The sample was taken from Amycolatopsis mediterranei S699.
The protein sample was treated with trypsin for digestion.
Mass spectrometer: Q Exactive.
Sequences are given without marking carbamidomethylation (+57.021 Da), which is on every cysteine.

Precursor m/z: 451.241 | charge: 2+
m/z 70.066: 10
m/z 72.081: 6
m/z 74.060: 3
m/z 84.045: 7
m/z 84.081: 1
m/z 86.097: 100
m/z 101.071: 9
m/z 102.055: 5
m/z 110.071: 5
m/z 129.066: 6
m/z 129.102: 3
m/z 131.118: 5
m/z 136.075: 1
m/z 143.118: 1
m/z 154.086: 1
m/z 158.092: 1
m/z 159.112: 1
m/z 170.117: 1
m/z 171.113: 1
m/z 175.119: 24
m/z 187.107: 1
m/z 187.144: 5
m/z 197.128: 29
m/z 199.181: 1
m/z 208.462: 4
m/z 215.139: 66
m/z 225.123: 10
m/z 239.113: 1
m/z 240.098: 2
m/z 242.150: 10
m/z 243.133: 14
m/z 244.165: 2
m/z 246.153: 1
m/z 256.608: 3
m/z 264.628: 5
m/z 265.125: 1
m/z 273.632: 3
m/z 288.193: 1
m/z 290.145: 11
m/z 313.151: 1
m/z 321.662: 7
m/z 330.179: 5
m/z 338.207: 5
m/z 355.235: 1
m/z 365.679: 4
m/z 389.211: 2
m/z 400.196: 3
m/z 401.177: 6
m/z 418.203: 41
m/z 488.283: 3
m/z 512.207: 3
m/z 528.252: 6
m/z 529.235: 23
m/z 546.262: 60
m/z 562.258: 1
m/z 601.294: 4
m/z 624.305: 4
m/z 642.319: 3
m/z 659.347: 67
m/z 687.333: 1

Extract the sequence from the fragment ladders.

Precursor m/z 451.241, charge 2+, neutral mass 900.467 Da.

y ions, from the C-terminus, starting at water plus a proton (19.018):
y1 175.119: +156.101 = R
y2 290.145: +115.026 = D
y3 418.203: +128.058 = Q
y4 546.262: +128.059 = Q
y5 659.347: +113.085 = L/I
Interval from the last y ion to the full peptide (MH+): 242.13 = maybe E + L/I, or K + N; order not shown

What the steps support is (242.13 Da)LQQDR; they leave the rest open. Any L could be I.

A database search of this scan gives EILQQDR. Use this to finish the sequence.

Gap 242.13 -> EI (242.127)
Peptide mass: 900.466 Da (calculated).

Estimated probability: 99%
Peak identities: Imm-L/I = 86.097, y5 = 659.347, a2 = 215.139, y4 = 546.262, y3 = 418.203, y1 = 175.119, y4-NH3 = 529.235, b2 = 243.133, y2 = 290.145, int LQ = 242.150, b2-H2O = 225.123, Imm-Q = 101.071, Imm-E-H2O = 84.045, y5-NH3++ = 321.662, y4-H2O = 528.252, y3-NH3 = 401.177, y5++ = 330.179, a1 = 102.055, y4-H2O++ = 264.628, b3-H2O = 338.207, y5-NH3 = 642.319, y4++ = 273.632, y3-H2O = 400.196, y1-NH3 = 158.092, y4-NH3++ = 265.125, int ILQ = 355.235